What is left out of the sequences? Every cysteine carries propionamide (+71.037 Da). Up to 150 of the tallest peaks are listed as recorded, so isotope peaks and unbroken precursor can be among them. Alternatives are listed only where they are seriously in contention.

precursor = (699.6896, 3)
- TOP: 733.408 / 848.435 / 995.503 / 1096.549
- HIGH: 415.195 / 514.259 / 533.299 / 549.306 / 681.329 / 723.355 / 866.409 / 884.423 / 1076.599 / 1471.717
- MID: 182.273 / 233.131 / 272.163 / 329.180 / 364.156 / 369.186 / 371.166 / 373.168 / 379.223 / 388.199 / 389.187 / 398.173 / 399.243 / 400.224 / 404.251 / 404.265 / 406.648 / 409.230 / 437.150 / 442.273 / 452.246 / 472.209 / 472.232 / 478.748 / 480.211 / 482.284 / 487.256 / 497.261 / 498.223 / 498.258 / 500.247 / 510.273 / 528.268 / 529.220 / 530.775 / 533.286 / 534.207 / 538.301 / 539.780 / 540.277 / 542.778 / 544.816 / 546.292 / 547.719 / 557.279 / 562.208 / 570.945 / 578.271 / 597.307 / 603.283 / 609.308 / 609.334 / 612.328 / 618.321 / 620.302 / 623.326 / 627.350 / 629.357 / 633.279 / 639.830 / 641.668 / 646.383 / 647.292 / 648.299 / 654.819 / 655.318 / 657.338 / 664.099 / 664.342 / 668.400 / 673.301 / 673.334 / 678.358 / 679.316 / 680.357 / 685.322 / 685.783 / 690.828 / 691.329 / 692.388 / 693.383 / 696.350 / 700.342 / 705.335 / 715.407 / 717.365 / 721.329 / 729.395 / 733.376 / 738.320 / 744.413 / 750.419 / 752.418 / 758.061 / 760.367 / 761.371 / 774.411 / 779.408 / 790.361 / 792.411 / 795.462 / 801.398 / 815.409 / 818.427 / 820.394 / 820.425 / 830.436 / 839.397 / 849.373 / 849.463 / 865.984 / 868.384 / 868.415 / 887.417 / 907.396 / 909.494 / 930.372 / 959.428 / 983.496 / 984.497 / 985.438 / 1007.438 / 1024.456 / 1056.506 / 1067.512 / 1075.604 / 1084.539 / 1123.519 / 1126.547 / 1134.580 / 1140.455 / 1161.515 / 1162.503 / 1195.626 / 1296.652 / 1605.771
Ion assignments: 404.251 -> y4+ | 533.299 -> y5+ | 646.383 -> y6+ | 733.408 -> y7+ | 848.435 -> y8+ | 995.503 -> y9+ | 498.258 -> y9++ | 1096.549 -> y10+ | 1195.626 -> y11+ | 1296.652 -> y12+ | 792.411 -> y14++ | 415.195 -> b4+ | 514.259 -> b5+ | 627.350 -> b6+ | 801.398 -> b7+ | 629.357 -> y6-NH3+ | 715.407 -> y7-H2O+ | 830.436 -> y8-H2O+ | 539.780 -> y10-H2O++ | 639.830 -> y12-H2O++ | 398.173 -> b4-NH3+ | 609.334 -> b6-H2O+ | 884.423 -> b8-H2O+ | 983.496 -> b9-H2O+ | 1084.539 -> b10-H2O+ | 389.187 -> internal-LCT | 540.277 -> y10-H2O++ isotope | 984.497 -> b9-H2O+ isotope
Peptide call: GQTQVLCTVTFDSLESGIK (secure)
Calculated mass: 2096.0460 Da; Mass error: +0.5 ppm; Taxon: Homo sapiens; Observed mass: 2096.047 Da; Stretches of unproven order: G1-Q4, S16-K19

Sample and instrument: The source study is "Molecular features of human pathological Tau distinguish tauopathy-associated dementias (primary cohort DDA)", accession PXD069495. The sample originates from Homo sapiens. Digested with trypsin. The experiment used timsTOF Pro as its mass spectrometer.